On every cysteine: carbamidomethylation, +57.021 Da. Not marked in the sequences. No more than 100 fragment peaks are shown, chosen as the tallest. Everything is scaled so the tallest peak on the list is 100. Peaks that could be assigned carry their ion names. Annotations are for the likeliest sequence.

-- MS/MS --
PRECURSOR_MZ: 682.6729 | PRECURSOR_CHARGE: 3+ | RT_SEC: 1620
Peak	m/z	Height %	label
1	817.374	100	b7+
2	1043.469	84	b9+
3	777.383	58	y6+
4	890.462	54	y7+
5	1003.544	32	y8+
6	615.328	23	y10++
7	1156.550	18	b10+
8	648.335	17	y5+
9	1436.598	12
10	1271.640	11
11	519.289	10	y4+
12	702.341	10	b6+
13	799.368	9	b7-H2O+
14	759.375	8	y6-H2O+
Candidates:
1. ERLSSEDPELLEEERSK, probability 0.90
Modifications: none
Calculated mass: 2044.9913 Da
Share of listed intensity explained: 95%
Measured neutral mass: 2044.997 Da

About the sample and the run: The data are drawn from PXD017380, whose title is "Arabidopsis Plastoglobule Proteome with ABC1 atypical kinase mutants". Derived from Arabidopsis thaliana. The peptides come from proteins digested with trypsin. Instrument for these spectra: Q Exactive.